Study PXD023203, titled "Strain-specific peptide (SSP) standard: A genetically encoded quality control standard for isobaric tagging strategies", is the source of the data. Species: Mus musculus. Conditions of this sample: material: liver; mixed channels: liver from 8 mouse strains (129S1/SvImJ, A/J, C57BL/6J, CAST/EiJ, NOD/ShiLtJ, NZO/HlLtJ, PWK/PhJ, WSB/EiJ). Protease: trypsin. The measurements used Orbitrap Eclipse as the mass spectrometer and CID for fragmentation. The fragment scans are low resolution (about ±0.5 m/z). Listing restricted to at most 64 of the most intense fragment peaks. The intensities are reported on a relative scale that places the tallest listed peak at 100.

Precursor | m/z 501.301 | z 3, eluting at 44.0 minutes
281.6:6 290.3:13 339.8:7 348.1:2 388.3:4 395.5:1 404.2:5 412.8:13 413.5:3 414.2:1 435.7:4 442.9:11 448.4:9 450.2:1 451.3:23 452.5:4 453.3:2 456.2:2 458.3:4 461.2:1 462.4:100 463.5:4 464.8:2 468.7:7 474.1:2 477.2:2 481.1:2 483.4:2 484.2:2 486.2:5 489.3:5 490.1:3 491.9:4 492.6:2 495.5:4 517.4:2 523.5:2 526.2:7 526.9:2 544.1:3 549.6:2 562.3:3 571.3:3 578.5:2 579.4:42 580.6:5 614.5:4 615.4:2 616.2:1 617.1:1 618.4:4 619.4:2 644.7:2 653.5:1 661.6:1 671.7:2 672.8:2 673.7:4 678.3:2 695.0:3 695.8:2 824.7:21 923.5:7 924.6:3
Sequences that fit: {"[+304.2071]-VYQEVQK[+304.2071]": "almost certain, 99%"}
Modifications: a TMTpro tag on the N-terminus and a TMTpro tag on K7
Chemical formula: C56[13C]14H114N12[15N]4O19
Calculated monoisotopic mass: 1500.8797 Da
Intensity explained: 53%
Backbone bonds with an ion: 3 of 6
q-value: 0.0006
Peak annotations: y_2^2 290.3, b_4^2 412.8, y_1 451.3, y_1 13C 452.5, b_5^2 462.4, y_2-17 562.3, y_2 579.4, y_2 13C 580.6, b_5 923.5, b_5 13C 924.6